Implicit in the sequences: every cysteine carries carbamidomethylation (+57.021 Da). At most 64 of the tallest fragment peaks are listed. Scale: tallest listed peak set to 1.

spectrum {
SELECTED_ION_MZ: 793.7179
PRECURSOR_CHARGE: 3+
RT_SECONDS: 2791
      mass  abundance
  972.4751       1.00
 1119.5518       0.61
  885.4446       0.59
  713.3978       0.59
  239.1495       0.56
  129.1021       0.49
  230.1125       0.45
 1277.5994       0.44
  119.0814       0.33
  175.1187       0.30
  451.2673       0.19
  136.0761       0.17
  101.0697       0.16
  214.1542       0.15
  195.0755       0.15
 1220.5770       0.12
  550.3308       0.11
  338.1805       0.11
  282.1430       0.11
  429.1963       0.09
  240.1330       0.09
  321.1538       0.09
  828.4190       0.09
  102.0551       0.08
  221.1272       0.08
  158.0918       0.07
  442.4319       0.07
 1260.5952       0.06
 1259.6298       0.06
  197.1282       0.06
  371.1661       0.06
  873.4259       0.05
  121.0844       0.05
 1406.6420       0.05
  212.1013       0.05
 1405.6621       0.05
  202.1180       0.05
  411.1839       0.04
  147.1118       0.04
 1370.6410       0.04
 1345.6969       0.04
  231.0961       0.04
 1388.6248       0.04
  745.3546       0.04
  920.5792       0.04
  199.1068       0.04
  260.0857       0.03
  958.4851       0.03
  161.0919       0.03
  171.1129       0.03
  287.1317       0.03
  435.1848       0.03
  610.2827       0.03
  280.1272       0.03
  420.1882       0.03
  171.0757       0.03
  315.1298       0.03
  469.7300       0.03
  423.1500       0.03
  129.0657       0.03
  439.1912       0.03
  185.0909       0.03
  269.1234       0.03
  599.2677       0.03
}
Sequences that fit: {"TQKPTTESTQGTFSGDYVIYR": "99%"}
Monoisotopic mass: 2378.1390 Da
Precursor error: -3.0 ppm
Explained intensity: 67%
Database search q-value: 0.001
From protein: Uncharacterized protein (HMPREF9195_00821, A0AA87TFB4)
Protein positions: 31-51
Annotated peaks:
ion	m/z
imm. Q	101.0697
imm. E	102.0551
imm. Y	136.0761
y1-NH3	158.0918
int PT-CO	171.1129
y1	175.1187
int PT	199.1068
a2	202.1180
b2-H2O	212.1013
b2	230.1125
int TE	231.0961
int SGD	260.0857
int TQG-H2O	269.1234
int TQG	287.1317
y2-NH3	321.1538
y2	338.1805
int SGDY	423.1500
int PTTE	429.1963
int GDYV	435.1848
y3	451.2673
y4	550.3308
y5	713.3978
y13-NH3++	745.3546
y6	828.4190
b8	873.4259
y7	885.4446
y8	972.4751
y9	1119.5518
y10	1220.5770
b12	1260.5952
y11	1277.5994
y12-NH3	1388.6248
y12	1405.6621

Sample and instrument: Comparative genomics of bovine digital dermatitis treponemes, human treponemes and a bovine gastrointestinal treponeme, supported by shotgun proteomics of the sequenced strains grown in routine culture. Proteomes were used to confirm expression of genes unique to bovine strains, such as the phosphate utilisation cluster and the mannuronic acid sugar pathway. The sample: material: cell pellet. Proteolytic enzyme: trypsin. The mass spectrometer used for acquisition was Q Exactive.